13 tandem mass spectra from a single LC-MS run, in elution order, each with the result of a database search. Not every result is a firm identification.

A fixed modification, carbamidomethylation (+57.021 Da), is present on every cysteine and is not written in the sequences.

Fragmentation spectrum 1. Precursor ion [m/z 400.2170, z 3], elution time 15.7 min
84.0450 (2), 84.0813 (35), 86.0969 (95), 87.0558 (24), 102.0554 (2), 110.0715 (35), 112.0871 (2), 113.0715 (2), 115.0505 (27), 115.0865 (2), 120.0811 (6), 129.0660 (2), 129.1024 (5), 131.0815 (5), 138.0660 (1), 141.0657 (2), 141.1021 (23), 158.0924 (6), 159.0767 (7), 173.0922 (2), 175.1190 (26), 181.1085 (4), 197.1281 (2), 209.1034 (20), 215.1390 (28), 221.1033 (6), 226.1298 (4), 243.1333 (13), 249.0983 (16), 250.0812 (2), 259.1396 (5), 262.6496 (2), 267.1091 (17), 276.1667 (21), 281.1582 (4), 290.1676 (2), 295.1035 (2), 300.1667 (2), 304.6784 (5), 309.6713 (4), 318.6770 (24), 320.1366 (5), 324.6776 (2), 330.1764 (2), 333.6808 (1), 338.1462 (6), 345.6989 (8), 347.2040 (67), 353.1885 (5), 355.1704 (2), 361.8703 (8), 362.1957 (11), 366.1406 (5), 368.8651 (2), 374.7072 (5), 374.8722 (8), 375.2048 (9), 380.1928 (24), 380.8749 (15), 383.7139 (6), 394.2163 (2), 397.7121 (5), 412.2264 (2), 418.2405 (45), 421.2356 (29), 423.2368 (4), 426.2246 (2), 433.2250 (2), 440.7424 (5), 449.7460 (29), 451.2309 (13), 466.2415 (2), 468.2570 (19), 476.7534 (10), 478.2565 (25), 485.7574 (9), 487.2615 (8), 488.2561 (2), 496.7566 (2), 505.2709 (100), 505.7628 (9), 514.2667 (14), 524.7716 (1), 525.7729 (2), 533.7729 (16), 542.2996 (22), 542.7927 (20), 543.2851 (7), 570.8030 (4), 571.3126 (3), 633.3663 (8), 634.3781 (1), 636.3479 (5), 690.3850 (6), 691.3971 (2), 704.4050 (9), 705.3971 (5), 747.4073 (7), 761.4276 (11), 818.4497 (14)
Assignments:
505.2709 y5
86.0969 imm L/I
347.2040 y3
418.2405 y4
110.0715 imm H
215.1390 a2
175.1190 y1
478.2565 y8^2+
380.1928 b3
276.1667 y2
209.1034 internal-HA
267.1091 internal-EH
249.0983 internal-EH-18
533.7729 y9-18^2+
818.4497 y7
451.2309 b4
243.1333 b2
487.2615 y5-18
747.4073 y6
159.0767 internal-SA
158.0924 y1-17
338.1462 internal-EHA
259.1396 y2-17
131.0815 internal-SA-28
320.1366 internal-EHA-18
181.1085 internal-HA-28
423.2368 a4
173.0922 internal-AT
112.0871 imm R-17
102.0554 imm E
84.0450 imm E-18
330.1764 y3-17
426.2246 b7^2+
141.0657 internal-SA-18
433.2250 b4-18
Peptide candidates:
  LEHAK[+114.0429]SAATR isolated at M+1, 99%
Modified residues: a diglycine remnant of ubiquitin on K5
Species: Mus musculus

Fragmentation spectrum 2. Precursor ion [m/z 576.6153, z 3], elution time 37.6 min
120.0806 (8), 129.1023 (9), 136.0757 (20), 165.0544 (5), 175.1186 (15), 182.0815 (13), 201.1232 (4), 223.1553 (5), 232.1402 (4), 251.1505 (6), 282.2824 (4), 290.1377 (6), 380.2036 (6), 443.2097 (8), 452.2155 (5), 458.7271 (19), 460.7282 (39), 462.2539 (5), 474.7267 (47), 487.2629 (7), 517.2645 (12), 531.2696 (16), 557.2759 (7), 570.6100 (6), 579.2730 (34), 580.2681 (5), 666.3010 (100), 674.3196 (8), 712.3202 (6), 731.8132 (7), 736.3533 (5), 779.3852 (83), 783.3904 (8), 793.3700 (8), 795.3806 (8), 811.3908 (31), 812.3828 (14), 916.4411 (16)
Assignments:
666.3010 y5
779.3852 y6
474.7267 b7^2+
579.2730 y4
811.3908 b6
458.7271 y7^2+
916.4411 y7
531.2696 b8^2+
175.1186 y1
674.3196 y11^2+
793.3700 b6-18
795.3806 y12^2+
120.0806 imm F
783.3904 a6
712.3202 b5
290.1377 y4^2+
570.6100 precursor-17^3+
251.1505 internal-HL
380.2036 b2
223.1553 internal-HL-28
201.1232 internal-LS
Peptide candidates:
  HK[+114.0429]NMSVHLSPCFR isolated at M+1, 99%
Modified residues: a diglycine remnant of ubiquitin on K2

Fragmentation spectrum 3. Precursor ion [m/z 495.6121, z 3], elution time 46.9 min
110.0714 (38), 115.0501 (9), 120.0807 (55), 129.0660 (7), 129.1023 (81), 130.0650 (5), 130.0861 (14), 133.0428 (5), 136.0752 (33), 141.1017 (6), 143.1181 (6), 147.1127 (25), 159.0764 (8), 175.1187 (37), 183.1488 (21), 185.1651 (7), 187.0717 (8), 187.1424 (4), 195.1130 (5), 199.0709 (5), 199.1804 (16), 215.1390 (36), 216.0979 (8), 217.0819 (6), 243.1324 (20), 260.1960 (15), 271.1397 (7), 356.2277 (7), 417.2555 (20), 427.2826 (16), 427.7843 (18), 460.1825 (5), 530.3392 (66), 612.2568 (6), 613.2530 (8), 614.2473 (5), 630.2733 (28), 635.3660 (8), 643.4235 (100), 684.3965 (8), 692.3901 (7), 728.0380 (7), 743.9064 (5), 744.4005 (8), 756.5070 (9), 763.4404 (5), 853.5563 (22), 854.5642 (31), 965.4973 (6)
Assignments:
643.4235 y4
530.3392 y3
175.1187 y1
215.1390 a2
854.5642 y6 isotope
630.2733 b6
853.5563 y6
417.2555 y2
243.1324 b2
427.7843 y6^2+ isotope
427.2826 y6^2+
756.5070 y5
187.0717 internal-DA
159.0764 internal-AS
356.2277 internal-LK[+114.0429]
612.2568 b6-18
Peptide candidates:
  IEDASNPLLLK[+114.0429]R isolated at M+2, 75%
  IEDASN[+0.9840]PLLLK[+114.0429]R isolated at M+1, 15%
Either deamidation, or the instrument picked a heavier isotope.
Species: Mus musculus

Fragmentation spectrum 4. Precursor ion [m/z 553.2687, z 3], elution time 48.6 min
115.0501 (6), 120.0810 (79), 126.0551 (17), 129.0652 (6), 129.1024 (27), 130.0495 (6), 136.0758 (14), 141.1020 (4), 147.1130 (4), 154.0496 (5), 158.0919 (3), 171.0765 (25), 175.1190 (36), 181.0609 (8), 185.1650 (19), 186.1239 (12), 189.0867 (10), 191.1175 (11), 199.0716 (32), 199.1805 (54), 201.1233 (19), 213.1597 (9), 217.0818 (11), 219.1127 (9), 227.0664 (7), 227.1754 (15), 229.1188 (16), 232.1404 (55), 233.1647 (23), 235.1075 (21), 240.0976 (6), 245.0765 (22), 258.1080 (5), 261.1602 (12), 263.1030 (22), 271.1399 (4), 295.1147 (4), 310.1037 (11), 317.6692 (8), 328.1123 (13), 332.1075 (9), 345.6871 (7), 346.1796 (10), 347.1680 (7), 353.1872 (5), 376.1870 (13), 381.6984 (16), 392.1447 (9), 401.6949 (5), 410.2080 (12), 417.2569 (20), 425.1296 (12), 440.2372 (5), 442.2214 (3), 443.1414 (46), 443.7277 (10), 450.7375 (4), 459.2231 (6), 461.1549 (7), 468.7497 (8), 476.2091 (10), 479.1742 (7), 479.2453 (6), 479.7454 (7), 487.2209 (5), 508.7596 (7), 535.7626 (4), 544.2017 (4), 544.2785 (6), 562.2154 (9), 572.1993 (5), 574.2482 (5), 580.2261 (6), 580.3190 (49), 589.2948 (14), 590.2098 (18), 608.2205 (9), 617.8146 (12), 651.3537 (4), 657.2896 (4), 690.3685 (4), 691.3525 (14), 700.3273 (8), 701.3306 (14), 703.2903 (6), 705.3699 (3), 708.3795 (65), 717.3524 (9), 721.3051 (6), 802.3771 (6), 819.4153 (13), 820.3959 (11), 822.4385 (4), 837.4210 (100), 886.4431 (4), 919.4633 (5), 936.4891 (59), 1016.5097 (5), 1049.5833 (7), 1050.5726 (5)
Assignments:
837.4210 y5
120.0810 imm F
708.3795 y4
936.4891 y6
580.3190 y3
443.1414 b4-18
175.1190 y1
199.0716 b2-18
233.1647 internal-FI-28
263.1030 internal-DF
245.0765 internal-ED
235.1075 internal-DF-28
417.2569 y2
201.1233 internal-VE-28
185.1650 internal-IV-28
590.2098 b5-18
229.1188 internal-VE
136.0758 imm Y
691.3525 y4-17
328.1123 b3-18
376.1870 internal-DFI
819.4153 y5-18
261.1602 internal-FI
410.2080 y5-18^2+
217.0818 b2
820.3959 y5-17
189.0867 a2
346.1796 y4-17^2+
213.1597 internal-IV
392.1447 internal-EDF
332.1075 internal-SED
608.2205 b5
468.7497 y6^2+
1049.5833 y7
227.0664 internal-ED-18
461.1549 b4
479.1742 internal-SEDF
240.0976 internal-EQ-18
703.2903 b6-18
721.3051 b6
580.2261 a5
919.4633 y6-17
258.1080 internal-EQ
690.3685 y4-18
158.0919 y1-17
Peptide candidates:
  ESEDFIVEQYK[+114.0429]R isolated at M+1, 99%
Modified residues: a diglycine remnant of ubiquitin on K11
Species: Mus musculus

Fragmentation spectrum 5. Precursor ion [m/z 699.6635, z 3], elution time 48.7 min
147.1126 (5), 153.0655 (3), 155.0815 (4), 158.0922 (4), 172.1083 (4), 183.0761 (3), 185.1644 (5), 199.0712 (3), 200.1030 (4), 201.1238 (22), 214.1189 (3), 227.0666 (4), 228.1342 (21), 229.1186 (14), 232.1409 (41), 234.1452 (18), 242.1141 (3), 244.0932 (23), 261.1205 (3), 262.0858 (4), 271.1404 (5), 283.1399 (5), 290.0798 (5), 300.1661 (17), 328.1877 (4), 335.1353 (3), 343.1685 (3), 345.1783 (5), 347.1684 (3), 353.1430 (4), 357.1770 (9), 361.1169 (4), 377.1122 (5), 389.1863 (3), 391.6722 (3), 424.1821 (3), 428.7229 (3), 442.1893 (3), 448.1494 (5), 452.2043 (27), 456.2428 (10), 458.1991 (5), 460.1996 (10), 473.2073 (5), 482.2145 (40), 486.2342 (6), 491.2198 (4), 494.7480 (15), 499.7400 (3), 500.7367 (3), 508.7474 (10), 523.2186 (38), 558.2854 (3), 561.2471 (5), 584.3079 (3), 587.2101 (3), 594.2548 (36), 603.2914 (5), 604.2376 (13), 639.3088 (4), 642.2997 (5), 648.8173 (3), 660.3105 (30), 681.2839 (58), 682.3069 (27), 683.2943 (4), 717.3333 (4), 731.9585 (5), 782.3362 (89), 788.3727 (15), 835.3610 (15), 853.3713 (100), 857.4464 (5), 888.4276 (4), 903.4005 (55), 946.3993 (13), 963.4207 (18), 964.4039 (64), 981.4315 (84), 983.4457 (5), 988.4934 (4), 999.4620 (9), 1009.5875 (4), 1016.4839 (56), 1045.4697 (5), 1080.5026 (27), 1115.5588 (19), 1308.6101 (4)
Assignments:
853.3713 y8
782.3362 y7
981.4315 y9
964.4039 y9-17
681.2839 y6
1016.4839 b8
903.4005 b7
482.2145 y9-18^2+
523.2186 y4
594.2548 y5
660.3105 b5
452.2043 b7^2+
1080.5026 y10
244.0932 internal-QD
201.1238 internal-TV
228.1342 internal-VQ
1115.5588 b9
234.1452 y2
963.4207 y9-18
300.1661 b2
788.3727 b6
835.3610 y8-18
229.1186 internal-DL
460.1996 b3
508.7474 b8^2+
456.2428 internal-VQDL
357.1770 internal-QDL
999.4620 b8-17
377.1122 internal-CES
147.1126 y1
642.2997 b5-18
561.2471 b4
290.0798 internal-CE
603.2914 internal-K[+114.0429]CTV
345.1783 y3-18
283.1399 b2-17
448.1494 internal-SACE
1308.6101 y12
328.1877 internal-DLV
988.4934 a8
491.2198 y9^2+
262.0858 internal-CT
200.1030 internal-QA
361.1169 internal-ACE
172.1083 internal-QA-28
499.7400 b8-18^2+
558.2854 b9^2+
648.8173 b11-18^2+
391.6722 y7^2+
442.1893 b3-18
Peptide candidates:
  GK[+114.0429]CTVQDLVQATSACESK isolated at M+1, 99%
Modified residues: a diglycine remnant of ubiquitin on K2
Species: Mus musculus

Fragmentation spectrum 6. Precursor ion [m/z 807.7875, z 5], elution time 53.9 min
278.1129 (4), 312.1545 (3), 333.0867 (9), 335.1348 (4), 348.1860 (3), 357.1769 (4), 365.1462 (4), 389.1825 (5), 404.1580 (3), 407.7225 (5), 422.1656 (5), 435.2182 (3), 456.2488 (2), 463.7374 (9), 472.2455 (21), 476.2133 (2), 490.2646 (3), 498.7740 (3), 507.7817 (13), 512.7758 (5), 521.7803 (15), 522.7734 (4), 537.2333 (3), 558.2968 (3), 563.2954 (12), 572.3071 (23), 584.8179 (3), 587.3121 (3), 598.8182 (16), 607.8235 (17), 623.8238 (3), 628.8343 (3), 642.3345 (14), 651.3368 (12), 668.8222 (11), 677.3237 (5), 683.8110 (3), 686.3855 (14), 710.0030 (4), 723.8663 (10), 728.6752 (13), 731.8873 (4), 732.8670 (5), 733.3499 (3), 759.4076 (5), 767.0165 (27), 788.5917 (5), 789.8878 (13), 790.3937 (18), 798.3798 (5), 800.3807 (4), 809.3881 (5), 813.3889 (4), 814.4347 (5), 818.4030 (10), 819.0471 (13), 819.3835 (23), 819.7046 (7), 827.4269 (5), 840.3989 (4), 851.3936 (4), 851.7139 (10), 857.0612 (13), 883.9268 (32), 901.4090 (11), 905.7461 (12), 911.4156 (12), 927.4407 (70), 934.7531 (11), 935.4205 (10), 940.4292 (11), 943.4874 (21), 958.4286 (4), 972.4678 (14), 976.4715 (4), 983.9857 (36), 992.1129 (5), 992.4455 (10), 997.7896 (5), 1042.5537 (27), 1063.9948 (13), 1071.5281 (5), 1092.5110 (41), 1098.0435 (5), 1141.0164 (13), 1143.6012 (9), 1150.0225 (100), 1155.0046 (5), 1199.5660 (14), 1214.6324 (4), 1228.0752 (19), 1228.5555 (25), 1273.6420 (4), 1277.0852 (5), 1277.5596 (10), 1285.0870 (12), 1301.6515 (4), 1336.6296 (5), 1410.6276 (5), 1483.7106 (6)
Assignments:
1150.0225 y21^2+
927.4407 y17^2+
1092.5110 y20^2+
983.9857 y18^2+
883.9268 y16^2+
1042.5537 b8
767.0165 y21^3+
819.3835 b22^3+ isotope
572.3071 b9^2+
472.2455 b7^2+
943.4874 b7
1228.0752 b22^2+
790.3937 b13^2+ isotope
607.8235 b10^2+
598.8182 b10-18^2+
521.7803 b8^2+
1199.5660 y11
972.4678 y9
686.3855 b5
642.3345 b11-18^2+
857.0612 y24^3+
1063.9948 y19^2+
728.6752 y20^3+
819.0471 b22^3+
1141.0164 y21-18^2+
789.8878 b13^2+
1285.0870 y24^2+
563.2954 b9-18^2+
911.4156 y25^3+
651.3368 b11^2+
940.4292 y26^3+
668.8222 y12^2+
901.4090 y8
818.4030 b14^2+
723.8663 b12-18^2+
463.7374 b7-17^2+
333.0867 internal-DGC
1143.6012 b9
677.3237 y6
814.4347 b6
1071.5281 y10
407.7225 b6^2+
997.7896 y28^3+
1336.6296 y12
422.1656 internal-SYNG
732.8670 b12^2+
512.7758 b8-18^2+
809.3881 b14-18^2+
1214.6324 b10
357.1769 internal-EVQ
365.1462 internal-SYN
840.3989 y15^2+
278.1129 internal-YN
1301.6515 b11
335.1348 internal-YNG
587.3121 b4
435.2182 y4
733.3499 y13^2+
348.1860 y3
456.2488 internal-VQEV
Peptide candidates:
  SK[+114.0429]KEVQEVTASYNGVDGCLSSTLEHQVASHNQSSNK isolated at M+2, 55%
  SKK[+114.0429]EVQEVTASYNGVDGCLSSTLEHQVASHNQSSNK isolated at M+2, 45%
The site of the modification is ambiguous.
Species: Mus musculus

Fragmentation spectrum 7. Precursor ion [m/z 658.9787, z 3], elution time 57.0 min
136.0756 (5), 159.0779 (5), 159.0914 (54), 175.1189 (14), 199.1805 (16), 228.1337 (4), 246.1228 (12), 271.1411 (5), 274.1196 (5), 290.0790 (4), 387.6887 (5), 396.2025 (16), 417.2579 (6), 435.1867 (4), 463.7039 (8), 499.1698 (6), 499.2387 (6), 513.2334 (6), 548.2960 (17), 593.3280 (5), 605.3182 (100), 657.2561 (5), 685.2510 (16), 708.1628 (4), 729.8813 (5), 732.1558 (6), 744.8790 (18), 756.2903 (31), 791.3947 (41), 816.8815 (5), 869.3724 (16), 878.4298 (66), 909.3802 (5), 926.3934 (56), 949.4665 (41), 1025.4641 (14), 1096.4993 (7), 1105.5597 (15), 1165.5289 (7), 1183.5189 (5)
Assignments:
605.3182 y4
878.4298 y6
926.3934 b8
159.0914 imm W
949.4665 y7
791.3947 y5
756.2903 b6
548.2960 y3
685.2510 b5
396.2025 y5^2+
869.3724 b7
1105.5597 y9
1025.4641 b9
175.1189 y1
246.1228 internal-SW-28
463.7039 b8^2+
1096.4993 b10
1165.5289 b11-18
417.2579 y2
513.2334 b9^2+
499.1698 b4
387.6887 y5-17^2+
159.0779 internal-AS
909.3802 b8-17
657.2561 a5
274.1196 internal-SW
1183.5189 b11
435.1867 b7^2+
228.1337 internal-GVA
Peptide candidates:
  NCSHWAIGVASWGMK[+114.0429]R isolated at M+1, 99%
Modified residues: a diglycine remnant of ubiquitin on K15
Species: Mus musculus

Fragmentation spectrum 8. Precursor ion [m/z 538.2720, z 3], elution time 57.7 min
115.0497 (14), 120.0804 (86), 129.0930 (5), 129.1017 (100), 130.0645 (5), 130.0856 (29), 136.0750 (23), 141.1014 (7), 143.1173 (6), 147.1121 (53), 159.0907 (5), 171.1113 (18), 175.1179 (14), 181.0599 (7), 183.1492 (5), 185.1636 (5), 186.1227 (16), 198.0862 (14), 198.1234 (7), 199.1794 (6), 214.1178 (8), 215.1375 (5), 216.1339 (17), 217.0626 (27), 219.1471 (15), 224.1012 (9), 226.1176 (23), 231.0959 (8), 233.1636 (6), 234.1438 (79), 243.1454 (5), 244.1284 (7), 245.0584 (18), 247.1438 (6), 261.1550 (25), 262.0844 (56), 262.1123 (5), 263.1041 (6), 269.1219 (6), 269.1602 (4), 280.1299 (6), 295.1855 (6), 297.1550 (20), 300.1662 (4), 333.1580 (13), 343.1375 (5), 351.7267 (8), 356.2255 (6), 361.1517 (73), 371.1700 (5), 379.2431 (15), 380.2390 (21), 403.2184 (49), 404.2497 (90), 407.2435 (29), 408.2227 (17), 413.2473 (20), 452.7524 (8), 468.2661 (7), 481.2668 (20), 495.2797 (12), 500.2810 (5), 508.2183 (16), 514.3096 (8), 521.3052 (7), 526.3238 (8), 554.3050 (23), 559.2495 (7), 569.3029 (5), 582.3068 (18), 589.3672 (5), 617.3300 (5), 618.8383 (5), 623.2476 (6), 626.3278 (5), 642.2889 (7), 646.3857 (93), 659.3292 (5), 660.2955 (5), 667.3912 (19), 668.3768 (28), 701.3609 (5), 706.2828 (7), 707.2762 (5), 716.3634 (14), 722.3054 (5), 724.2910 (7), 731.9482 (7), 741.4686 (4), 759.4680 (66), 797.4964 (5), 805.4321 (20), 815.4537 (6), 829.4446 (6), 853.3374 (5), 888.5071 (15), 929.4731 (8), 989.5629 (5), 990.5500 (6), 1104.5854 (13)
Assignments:
129.1017 y1-18
646.3857 y5
404.2497 y4
120.0804 imm F
234.1438 y2
361.1517 b3
759.4680 y6
262.0844 b2
147.1121 y1
130.0856 y1-17
380.2390 y6^2+
297.1550 b3-64
413.2473 internal-LK[+114.0429]G
245.0584 b2-17
171.1113 internal-GL
216.1339 y2-18
508.2183 b4
186.1227 internal-NV-28
219.1471 internal-VF-28
888.5071 y7
198.0862 b2-64
333.1580 a3
1104.5854 y9
495.2797 y8^2+
231.0959 internal-TE
214.1178 internal-NV
706.2828 b6-18
559.2495 b5-64
724.2910 b6
623.2476 b5
143.1173 internal-GL-28
356.2255 internal-LK[+114.0429]
247.1438 internal-VF
660.2955 b6-64
617.3300 y10-18^2+
626.3278 y10^2+
500.2810 internal-K[+114.0429]GLS
989.5629 y8
853.3374 b7
707.2762 b6-17
343.1375 b3-18
300.1662 internal-K[+114.0429]G
Peptide candidates:
  M[+15.9949]NVFDTELK[+114.0429]GLSK isolated at M+1, 99%
Modified residues: oxidation on M1 and a diglycine remnant of ubiquitin on K9
Species: Mus musculus

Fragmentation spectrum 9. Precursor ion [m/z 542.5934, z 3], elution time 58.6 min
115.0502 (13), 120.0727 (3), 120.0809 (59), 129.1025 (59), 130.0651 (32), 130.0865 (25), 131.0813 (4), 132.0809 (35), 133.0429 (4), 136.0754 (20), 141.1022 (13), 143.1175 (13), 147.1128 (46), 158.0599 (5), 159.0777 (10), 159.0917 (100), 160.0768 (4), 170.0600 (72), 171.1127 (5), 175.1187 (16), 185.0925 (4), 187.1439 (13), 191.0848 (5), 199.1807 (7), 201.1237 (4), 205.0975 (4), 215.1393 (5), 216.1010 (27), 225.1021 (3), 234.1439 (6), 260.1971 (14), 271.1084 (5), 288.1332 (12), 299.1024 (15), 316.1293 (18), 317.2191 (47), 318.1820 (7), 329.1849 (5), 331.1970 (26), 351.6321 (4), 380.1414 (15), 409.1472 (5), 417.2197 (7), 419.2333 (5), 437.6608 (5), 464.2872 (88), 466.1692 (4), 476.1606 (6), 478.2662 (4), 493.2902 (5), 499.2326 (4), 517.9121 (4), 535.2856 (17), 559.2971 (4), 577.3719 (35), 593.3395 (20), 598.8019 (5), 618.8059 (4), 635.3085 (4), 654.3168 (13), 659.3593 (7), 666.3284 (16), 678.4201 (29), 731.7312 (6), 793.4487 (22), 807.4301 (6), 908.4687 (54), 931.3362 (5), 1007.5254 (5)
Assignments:
159.0917 imm W
464.2872 y4
120.0809 imm F
129.1025 y1-18
908.4687 y8
317.2191 y3
147.1128 y1
577.3719 y5
678.4201 y6
331.1970 y6-17^2+
130.0865 y1-17
793.4487 y7
316.1293 b2
260.1971 y2
143.1175 internal-GI-28
187.1439 internal-TL-28
288.1332 a2
318.1820 internal-LFG
476.1606 b3
171.1127 internal-GI
215.1393 internal-TL
466.1692 b6-17^2+
133.0429 imm C(cam)
205.0975 internal-FG
Peptide candidates:
  WECK[+114.0429]N[+0.9840]DTLFGIK, 90%
Modified residues: a diglycine remnant of ubiquitin on K4 and deamidation on N5
Precursor error: +1.7 ppm
Species: Mus musculus

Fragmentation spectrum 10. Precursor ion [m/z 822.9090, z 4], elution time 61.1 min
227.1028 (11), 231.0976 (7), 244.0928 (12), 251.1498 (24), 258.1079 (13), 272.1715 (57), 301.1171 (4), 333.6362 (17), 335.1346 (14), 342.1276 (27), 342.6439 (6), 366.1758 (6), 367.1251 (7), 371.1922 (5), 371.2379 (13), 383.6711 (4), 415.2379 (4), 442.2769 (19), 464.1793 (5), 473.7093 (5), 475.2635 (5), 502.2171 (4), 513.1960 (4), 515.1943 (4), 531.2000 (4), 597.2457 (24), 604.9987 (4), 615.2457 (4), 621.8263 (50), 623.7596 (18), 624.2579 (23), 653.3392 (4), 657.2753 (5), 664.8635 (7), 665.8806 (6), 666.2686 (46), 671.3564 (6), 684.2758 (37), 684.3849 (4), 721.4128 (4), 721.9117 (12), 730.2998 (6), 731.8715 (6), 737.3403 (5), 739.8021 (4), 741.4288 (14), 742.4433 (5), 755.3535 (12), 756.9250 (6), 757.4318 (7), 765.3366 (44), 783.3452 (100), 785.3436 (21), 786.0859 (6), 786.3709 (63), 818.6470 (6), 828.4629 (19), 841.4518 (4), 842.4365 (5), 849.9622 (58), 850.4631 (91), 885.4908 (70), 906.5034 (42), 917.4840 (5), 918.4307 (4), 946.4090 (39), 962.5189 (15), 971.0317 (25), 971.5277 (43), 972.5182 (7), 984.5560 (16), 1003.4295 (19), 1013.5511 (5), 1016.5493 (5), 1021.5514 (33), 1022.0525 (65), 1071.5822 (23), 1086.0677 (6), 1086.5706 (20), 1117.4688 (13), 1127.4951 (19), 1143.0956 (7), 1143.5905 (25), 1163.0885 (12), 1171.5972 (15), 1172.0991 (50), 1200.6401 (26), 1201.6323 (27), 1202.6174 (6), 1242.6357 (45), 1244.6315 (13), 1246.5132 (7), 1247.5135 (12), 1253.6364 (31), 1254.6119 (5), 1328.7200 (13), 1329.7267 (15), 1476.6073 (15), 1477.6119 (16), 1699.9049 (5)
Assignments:
783.3452 b7
850.4631 y16^2+ isotope
885.4908 y8
1022.0525 y19^2+ isotope
849.9622 y16^2+
272.1715 y2
1172.0991 y22^2+ isotope
666.2686 b6-18
765.3366 b7-18
971.5277 y18^2+ isotope
906.5034 y17^2+
946.4090 b8
684.2758 b6
1021.5514 y19^2+
1200.6401 y11
971.0317 y18^2+
1143.5905 y21^2+ isotope
251.1498 b2
597.2457 b5
1071.5822 y10
624.2579 b11^2+ isotope
1086.5706 y20^2+ isotope
442.2769 y4
828.4629 y7
1003.4295 b9
623.7596 b11^2+
333.6362 b6-18^2+
984.5560 y9
1477.6119 b13 isotope
1329.7267 y12 isotope
1171.5972 y22^2+
1476.6073 b13
962.5189 y18-17^2+
741.4288 y6
335.1346 internal-YGN
371.2379 y3
1328.7200 y12
1117.4688 b10
1244.6315 y23-17^2+
258.1079 internal-GEA
721.9117 y13^2+ isotope
1247.5135 b11 isotope
755.3535 a7
244.0928 internal-NE
1163.0885 y22-17^2+
231.0976 internal-ET
664.8635 y12^2+
1246.5132 b11
1143.0956 y21^2+
757.4318 y14^2+ isotope
730.2998 b13-17^2+
1086.0677 y20^2+
366.1758 b3
756.9250 y14^2+
342.6439 b6^2+
371.1922 internal-IGEA
473.7093 b8^2+
464.1793 internal-YGNE
841.4518 y16-17^2+
615.2457 b11-17^2+
721.4128 y13^2+
502.2171 b9^2+
Peptide candidates:
  HIDCASVYGNETEIGEALKESVGSGK[+114.0429]AVPR isolated at M+1, 99%
Modified residues: a diglycine remnant of ubiquitin on K26

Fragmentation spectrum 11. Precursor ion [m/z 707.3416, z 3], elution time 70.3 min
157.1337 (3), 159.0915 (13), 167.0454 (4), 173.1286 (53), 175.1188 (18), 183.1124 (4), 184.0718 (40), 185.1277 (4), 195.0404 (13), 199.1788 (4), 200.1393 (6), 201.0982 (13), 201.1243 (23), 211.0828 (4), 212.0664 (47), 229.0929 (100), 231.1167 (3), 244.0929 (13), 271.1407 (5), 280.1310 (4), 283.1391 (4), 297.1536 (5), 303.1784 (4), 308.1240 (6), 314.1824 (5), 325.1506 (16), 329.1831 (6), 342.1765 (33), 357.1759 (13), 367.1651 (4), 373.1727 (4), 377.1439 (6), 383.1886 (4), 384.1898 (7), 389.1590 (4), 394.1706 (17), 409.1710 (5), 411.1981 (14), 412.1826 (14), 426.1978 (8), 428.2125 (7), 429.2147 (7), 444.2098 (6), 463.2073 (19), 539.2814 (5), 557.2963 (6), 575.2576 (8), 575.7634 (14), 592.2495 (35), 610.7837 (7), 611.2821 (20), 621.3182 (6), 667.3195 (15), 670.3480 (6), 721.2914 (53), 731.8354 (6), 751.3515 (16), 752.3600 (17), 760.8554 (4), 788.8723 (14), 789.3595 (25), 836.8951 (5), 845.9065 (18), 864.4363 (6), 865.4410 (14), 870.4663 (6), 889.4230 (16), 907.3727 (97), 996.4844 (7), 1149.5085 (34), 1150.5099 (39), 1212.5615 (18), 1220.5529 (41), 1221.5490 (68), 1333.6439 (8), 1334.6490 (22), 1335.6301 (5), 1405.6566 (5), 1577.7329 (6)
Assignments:
229.0929 b2
907.3727 y6
1221.5490 y8 isotope
721.2914 y5
173.1286 internal-LS-28
212.0664 b2-17
1220.5529 y8
1150.5099 y7 isotope
592.2495 y4
1149.5085 y7
342.1765 b3
201.1243 internal-LS
1334.6490 y9 isotope
611.2821 y8^2+ isotope
463.2073 y3
175.1188 y1
751.3515 y11-18^2+
325.1506 b3-17
667.3195 y9^2+
412.1826 b4-17
575.7634 y7^2+ isotope
411.1981 b4-18
357.1759 internal-LGDA
201.0982 a2
244.0929 internal-GDA
159.0915 imm W
575.2576 y7^2+
1333.6439 y9
429.2147 b4
610.7837 y8^2+
314.1824 a3
836.8951 y13-17^2+
183.1124 internal-LS-18
303.1784 y2
185.1277 internal-AL
373.1727 internal-SLGD
211.0828 b2-18
157.1337 internal-AL-28
Peptide candidates:
  NNLSLGDALAK[+114.0429]WEECQR isolated at M+2, 99%
Modified residues: a diglycine remnant of ubiquitin on K11
Species: Mus musculus

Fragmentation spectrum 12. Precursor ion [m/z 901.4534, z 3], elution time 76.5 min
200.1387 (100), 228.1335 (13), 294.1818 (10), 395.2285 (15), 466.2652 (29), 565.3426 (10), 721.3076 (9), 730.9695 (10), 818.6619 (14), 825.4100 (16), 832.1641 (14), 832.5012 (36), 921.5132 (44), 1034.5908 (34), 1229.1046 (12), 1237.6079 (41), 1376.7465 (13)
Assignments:
200.1387 a2
921.5132 y7
1237.6079 y21^2+
1034.5908 y8
466.2652 y4
825.4100 y21^3+
395.2285 y3
1376.7465 y11
228.1335 b2
1229.1046 y21-17^2+
294.1818 y2
Peptide candidates:
  NLPENENNETGLENVINK[+114.0429]VATFK isolated at M+1, 90%
Modified residues: a diglycine remnant of ubiquitin on K18
Species: Mus musculus

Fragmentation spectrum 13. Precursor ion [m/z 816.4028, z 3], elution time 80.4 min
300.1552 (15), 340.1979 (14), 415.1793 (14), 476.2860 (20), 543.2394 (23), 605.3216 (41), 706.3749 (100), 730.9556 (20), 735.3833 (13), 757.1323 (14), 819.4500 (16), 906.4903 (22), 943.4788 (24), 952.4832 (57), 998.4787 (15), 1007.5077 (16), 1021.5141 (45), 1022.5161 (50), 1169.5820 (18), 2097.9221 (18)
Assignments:
706.3749 y6
1022.5161 y9 isotope
1021.5141 y9
605.3216 y5
943.4788 y15-17^2+
543.2394 b5
906.4903 y8
476.2860 y4
1007.5077 y16-17^2+
819.4500 y7
300.1552 b3
340.1979 internal-PK[+114.0429]
415.1793 b4
735.3833 internal-PK[+114.0429]FFT
Peptide candidates:
  ADLDQPK[+114.0429]FFTFDSLTELTSR isolated at M+2, 90%
Modified residues: a diglycine remnant of ubiquitin on K7
Species: Mus musculus

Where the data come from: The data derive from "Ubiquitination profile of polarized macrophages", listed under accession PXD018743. Sample species: Mus musculus. The sample: material: macrophages; treatment: vehicle (PBS); extract: K-ε-GG ubiquitin remnant peptide enrichment. Digestion of the proteins employed trypsin. Fragmentation was carried out by HCD, with Q Exactive as the instrument.